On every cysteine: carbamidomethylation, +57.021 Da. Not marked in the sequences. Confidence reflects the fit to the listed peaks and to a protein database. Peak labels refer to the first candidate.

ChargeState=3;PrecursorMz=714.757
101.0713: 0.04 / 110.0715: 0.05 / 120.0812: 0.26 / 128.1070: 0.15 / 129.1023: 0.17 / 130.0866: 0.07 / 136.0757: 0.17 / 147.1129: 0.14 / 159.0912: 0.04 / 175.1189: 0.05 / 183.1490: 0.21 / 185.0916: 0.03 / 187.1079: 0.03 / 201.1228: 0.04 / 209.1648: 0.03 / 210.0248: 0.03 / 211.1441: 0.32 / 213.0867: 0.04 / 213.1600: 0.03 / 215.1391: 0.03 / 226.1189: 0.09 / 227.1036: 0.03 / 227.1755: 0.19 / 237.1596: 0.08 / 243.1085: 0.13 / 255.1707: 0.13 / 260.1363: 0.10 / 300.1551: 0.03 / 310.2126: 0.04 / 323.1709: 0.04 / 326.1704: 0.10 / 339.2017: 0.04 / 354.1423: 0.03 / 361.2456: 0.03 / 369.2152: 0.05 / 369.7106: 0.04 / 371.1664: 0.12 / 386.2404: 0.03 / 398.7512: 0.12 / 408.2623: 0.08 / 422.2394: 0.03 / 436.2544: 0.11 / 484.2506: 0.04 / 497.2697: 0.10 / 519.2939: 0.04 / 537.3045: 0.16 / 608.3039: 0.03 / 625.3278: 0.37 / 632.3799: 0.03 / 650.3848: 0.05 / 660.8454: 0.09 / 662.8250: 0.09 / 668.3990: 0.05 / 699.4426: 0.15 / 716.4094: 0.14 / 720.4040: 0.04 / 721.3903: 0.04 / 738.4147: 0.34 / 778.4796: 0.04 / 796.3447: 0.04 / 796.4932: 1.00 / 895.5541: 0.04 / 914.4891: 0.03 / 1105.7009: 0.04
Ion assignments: 101.0713 [Imm-Q] | 128.1070 [a1] | 129.1023 [y1-H2O] | 130.0866 [y1-NH3] | 147.1129 [y1] | 183.1490 [internal PL-CO] | 185.0916 [internal DP-CO] | 211.1441 [internal PL] | 213.0867 [internal DP] | 213.1600 [internal LV] | 215.1391 [internal LT] | 226.1189 [internal PQ] | 227.1755 [a2] | 237.1596 [b2-H2O] | 243.1085 [internal NQ] | 255.1707 [b2] | 300.1551 [internal LAD] | 310.2126 [internal PLV] | 323.1709 [internal PPQ] | 326.1704 [internal DPL] | 339.2017 [internal PQL] | 361.2456 [y3] | 369.2152 [b3] | 371.1664 [internal NQQ] | 398.7512 [y7++] | 422.2394 [internal VPPQ] | 436.2544 [internal PPQL] | 484.2506 [internal NQQL] | 497.2697 [b4] | 537.3045 [internal PPQLT] | 608.3039 [b5-NH3] | 625.3278 [b5] | 632.3799 [internal PLVPPQ] | 650.3848 [internal PPQLTI] | 699.4426 [y6] | 720.4040 [b6-H2O] | 721.3903 [b6-NH3] | 738.4147 [b6] | 778.4796 [y7-H2O] | 796.4932 [y7] | 895.5541 [y8] | 1105.7009 [y10]
Possible identities:
1. [Acetyl]-LVNQQLLADPLVPPQLTIK | 0.99
Modifications: acetylation on the N-terminus | Formula: C99H168N24O28 | Monoisotopic mass: 2141.2460 Da | Explained intensity: 77% | Backbone bonds with an ion: 11 of 18 | Species: Homo sapiens | Observed mass: 2141.249 Da

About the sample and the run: Taxon: Homo sapiens. The sample: material: ejaculated spermatozoa. The enzyme used for digestion was trypsin. Acquired with HCD fragmentation.